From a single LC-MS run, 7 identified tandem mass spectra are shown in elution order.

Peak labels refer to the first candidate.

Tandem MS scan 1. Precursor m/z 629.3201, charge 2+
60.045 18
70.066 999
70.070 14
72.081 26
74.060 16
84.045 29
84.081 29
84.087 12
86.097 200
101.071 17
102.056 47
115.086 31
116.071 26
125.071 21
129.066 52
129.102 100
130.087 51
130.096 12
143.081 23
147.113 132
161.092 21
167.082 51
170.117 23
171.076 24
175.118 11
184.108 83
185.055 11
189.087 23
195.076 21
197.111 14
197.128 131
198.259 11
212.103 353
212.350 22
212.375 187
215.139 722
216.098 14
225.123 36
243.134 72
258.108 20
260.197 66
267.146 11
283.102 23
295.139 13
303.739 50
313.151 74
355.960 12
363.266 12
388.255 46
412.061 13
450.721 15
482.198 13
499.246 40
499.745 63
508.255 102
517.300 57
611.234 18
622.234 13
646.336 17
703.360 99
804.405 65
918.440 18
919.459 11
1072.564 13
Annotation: 70.066 (Imm-P), 74.060 (Imm-T), 84.045 (Imm-E-H2O), 84.081 (Imm-K-NH3), 86.097 (Imm-L/I), 101.071 (Imm-Q), 102.056 (a1), 129.102 (y1-H2O), 130.087 (y1-NH3), 147.113 (y1), 184.108 (internal PN-CO), 212.103 (internal PN), 215.139 (a2), 216.098 (internal NT), 225.123 (b2-H2O), 243.134 (b2), 258.108 (internal EQ), 260.197 (y2), 295.139 (internal PNT-H2O), 313.151 (internal PNT), 388.255 (y3), 450.721 (y8-H2O^2+), 499.246 (y9-H2O^2+), 499.745 (y9-NH3^2+), 508.255 (y9^2+), 517.300 (y4), 646.336 (y5), 703.360 (y6), 804.405 (y7), 918.440 (y8)
Ranking:
#1 EIPNTGEEQLK | 99%
Molecular formula: C53H88N14O21
Precursor error: +0.6 ppm
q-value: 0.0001
Protein match: DNA-directed RNA polymerase subunit beta (rpoB, A0A3F3HHE0)

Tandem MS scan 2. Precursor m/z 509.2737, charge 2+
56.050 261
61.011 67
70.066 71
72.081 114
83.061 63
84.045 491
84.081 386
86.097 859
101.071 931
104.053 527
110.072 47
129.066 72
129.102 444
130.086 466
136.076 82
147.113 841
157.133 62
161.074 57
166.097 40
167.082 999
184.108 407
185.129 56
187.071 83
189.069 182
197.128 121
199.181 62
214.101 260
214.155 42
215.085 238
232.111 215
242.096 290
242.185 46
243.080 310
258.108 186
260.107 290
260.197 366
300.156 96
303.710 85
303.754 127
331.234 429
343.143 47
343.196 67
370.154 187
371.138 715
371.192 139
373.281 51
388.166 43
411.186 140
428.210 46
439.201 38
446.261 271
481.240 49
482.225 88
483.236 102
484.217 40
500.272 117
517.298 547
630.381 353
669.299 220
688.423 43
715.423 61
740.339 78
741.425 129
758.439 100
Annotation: 84.045 (Imm-Q-NH3), 84.081 (Imm-K-NH3), 86.097 (Imm-L/I), 101.071 (a1), 104.053 (Imm-M), 129.102 (y1-H2O), 130.086 (y1-NH3), 147.113 (y1), 157.133 (internal LA-CO), 185.129 (internal LA), 187.071 (internal AD), 232.111 (a2), 242.096 (b2-H2O), 242.185 (y2-H2O), 243.080 (b2-NH3), 258.108 (internal ADA), 260.107 (b2), 260.197 (y2), 300.156 (internal LAD), 331.234 (y3), 370.154 (b3-H2O), 371.138 (b3-NH3), 371.192 (internal LADA), 388.166 (b3), 446.261 (y4), 483.236 (b4-H2O), 484.217 (b4-NH3), 500.272 (precursor-H2O^2+), 517.298 (y5), 630.381 (y6), 669.299 (b6-H2O), 740.339 (b7-H2O), 758.439 (y7)
Ranking:
#1 QMQLADALK | 99%
Molecular formula: C43H76N12O14S
Precursor error: +0.4 ppm
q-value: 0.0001
Protein match: 2-dehydropantoate 2-reductase (FTRO_0070590, A0A3F3H0X3)

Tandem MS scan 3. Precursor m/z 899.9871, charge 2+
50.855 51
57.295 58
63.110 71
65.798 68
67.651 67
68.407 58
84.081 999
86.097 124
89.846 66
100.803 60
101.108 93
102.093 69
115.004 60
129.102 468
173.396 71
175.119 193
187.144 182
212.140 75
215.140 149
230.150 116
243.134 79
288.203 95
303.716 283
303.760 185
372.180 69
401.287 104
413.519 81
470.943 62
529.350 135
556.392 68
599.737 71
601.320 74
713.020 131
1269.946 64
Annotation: 84.081 (Imm-K-NH3), 86.097 (Imm-L/I), 101.108 (a1), 175.119 (y1), 212.140 (b2-H2O), 230.150 (b2), 288.203 (y2), 401.287 (y3), 529.350 (y5), 601.320 (b5)
Ranking:
#1 KTLEEAQAGDNIGALLR | 90%
Molecular formula: C76H131N23O27
Precursor error: +0.7 ppm
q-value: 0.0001
Protein match: Elongation factor Tu (tuf, A0A3F3H228)

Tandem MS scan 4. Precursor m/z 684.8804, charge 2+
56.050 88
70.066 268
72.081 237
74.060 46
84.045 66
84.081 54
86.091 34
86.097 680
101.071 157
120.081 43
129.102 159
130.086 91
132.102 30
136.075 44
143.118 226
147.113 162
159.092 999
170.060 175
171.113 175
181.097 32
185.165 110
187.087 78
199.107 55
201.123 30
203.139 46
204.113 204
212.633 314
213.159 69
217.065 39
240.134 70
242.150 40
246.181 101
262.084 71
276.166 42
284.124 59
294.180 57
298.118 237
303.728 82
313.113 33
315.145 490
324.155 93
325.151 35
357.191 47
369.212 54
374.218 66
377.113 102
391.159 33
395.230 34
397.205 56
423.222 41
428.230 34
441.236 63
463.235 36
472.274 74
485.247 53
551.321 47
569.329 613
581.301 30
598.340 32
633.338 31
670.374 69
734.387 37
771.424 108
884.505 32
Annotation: 70.066 (Imm-P), 72.081 (Imm-V), 74.060 (Imm-T), 84.045 (Imm-E-H2O), 84.081 (Imm-K-NH3), 86.097 (Imm-L/I), 101.071 (Imm-Q), 129.102 (y1-H2O), 130.086 (y1-NH3), 143.118 (a2), 147.113 (y1), 159.092 (Imm-W), 171.113 (b2), 181.097 (internal TP-H2O), 199.107 (internal TP), 242.150 (internal QL), 246.181 (y2), 315.145 (internal WQ), 324.155 (internal PPE), 357.191 (b3), 397.205 (internal TTPP), 423.222 (internal PPEV), 428.230 (internal WQL), 472.274 (y4), 485.247 (b4), 551.321 (y5-H2O), 569.329 (y5), 581.301 (b5-NH3), 598.340 (b5), 670.374 (y6), 771.424 (y7), 884.505 (y8)
Ranking:
#1 AVWQLTTPPEVK | 99%
Molecular formula: C64H101N15O18
Precursor error: +1.0 ppm
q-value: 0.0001

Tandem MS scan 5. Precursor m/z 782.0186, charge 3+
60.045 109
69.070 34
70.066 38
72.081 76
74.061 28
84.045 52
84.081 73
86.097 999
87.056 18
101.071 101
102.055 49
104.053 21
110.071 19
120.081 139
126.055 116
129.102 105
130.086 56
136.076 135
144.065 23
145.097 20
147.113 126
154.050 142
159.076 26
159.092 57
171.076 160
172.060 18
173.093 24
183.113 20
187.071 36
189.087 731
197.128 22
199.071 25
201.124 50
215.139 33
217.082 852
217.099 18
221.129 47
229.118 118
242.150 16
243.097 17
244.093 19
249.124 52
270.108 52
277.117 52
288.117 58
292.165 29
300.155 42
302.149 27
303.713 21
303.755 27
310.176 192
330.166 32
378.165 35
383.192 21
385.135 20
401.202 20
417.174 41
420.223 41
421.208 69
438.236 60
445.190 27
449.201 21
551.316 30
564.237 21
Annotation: 60.045 (a1), 74.061 (y1^2+), 84.045 (Imm-E-H2O), 84.081 (Imm-K-NH3), 86.097 (Imm-L/I), 101.071 (Imm-Q), 102.055 (Imm-E), 110.071 (Imm-H), 120.081 (Imm-F), 129.102 (y1-H2O), 130.086 (y1-NH3), 136.076 (Imm-Y), 145.097 (internal AT-CO), 147.113 (y1), 159.076 (internal DA-CO), 159.092 (Imm-W), 173.093 (internal AT), 187.071 (internal DA), 189.087 (a2), 199.071 (b2-H2O), 201.124 (internal ID-CO), 217.082 (b2), 221.129 (internal TF-CO), 229.118 (internal ID), 242.150 (internal LQ), 249.124 (internal TF), 270.108 (internal DAT-H2O), 277.117 (internal FE), 288.117 (internal DAT), 292.165 (y2-H2O), 300.155 (internal IDA), 310.176 (y2), 330.166 (b3), 378.165 (internal TFE), 401.202 (internal IDAT), 420.223 (y3-H2O), 421.208 (y3-NH3), 438.236 (y3), 445.190 (b4), 449.201 (internal ATFE), 551.316 (y4)
Ranking:
#1 SEIDATFEWADHDEFLQYK | 90%
Molecular formula: C107H146N24O36
Precursor error: +0.3 ppm
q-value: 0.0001
Protein match: ribonucleoside-diphosphate reductase (nrdF, A0A3F3HC31)

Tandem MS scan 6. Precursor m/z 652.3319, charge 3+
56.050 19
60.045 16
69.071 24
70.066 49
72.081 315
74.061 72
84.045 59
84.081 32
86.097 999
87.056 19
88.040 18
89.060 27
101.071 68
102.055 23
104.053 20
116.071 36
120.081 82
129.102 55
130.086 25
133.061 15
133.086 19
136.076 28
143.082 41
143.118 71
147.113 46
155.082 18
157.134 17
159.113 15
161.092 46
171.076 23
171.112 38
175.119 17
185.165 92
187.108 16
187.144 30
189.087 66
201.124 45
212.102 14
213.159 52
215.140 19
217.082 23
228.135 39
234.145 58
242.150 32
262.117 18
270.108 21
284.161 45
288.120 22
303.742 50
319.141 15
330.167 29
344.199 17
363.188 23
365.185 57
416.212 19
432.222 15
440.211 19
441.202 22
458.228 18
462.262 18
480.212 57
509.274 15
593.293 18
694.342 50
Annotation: 60.045 (a1), 74.061 (y1^2+), 84.045 (Imm-Q-NH3), 84.081 (Imm-K-NH3), 86.097 (Imm-L/I), 87.056 (Imm-N), 88.040 (Imm-D), 101.071 (Imm-Q), 104.053 (Imm-M), 120.081 (Imm-F), 129.102 (y1-H2O), 130.086 (y1-NH3), 143.118 (internal GL-CO), 147.113 (y1), 161.092 (a2), 171.076 (b2-H2O), 171.112 (internal GL), 187.144 (internal TL-CO), 189.087 (b2), 215.140 (internal TL), 217.082 (internal TD), 228.135 (internal LN), 234.145 (y2), 242.150 (internal IQ), 262.117 (internal NF), 270.108 (internal ATD-H2O), 284.161 (b3-H2O), 288.120 (internal ATD), 319.141 (internal NFG), 330.167 (internal TDI), 365.185 (y3), 416.212 (b4), 432.222 (internal LNFG), 480.212 (y4), 593.293 (y5), 694.342 (y6)
Ranking:
#1 STLNFGLATDIQTLDMSK | 90%
Molecular formula: C84H139N21O30S
Precursor error: +1.1 ppm
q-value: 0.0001

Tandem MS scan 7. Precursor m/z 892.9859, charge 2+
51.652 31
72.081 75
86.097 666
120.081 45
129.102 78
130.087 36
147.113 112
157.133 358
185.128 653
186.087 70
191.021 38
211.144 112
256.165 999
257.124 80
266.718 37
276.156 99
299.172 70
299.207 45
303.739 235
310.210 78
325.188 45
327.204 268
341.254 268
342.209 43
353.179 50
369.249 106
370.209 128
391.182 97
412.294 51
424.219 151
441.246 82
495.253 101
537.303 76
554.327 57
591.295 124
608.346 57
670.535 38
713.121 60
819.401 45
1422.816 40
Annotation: 72.081 (Imm-V), 86.097 (Imm-L/I), 129.102 (y1-H2O), 130.087 (y1-NH3), 147.113 (y1), 157.133 (a2), 185.128 (b2), 186.087 (internal AN), 256.165 (b3), 257.124 (internal ANA), 276.156 (y2), 299.172 (internal IAN), 327.204 (internal AAIA), 341.254 (a4), 369.249 (b4), 370.209 (internal AIAN), 391.182 (y3), 537.303 (b6-NH3), 554.327 (b6), 591.295 (y5), 608.346 (b7-NH3), 819.401 (y7)
Ranking:
#1 LAAIANALLDVESLDEK | 99%
Molecular formula: C78H133N19O28
Precursor error: +0.3 ppm
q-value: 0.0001
Protein match: ATP-dependent zinc metalloprotease FtsH (ftsH, A0ABN9YVI6)

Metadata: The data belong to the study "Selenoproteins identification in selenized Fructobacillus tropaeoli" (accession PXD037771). Sample origin: Fructobacillus tropaeoli. Sample details: strain: CRL 2034; material: cell-free extract; medium: MRSf; time: 24 h growth; extract: size-exclusion chromatography selenium peak fraction, trypsin digest. The peptides result from digestion with trypsin. Precursors were fragmented using HCD; instrument: Q Exactive HF.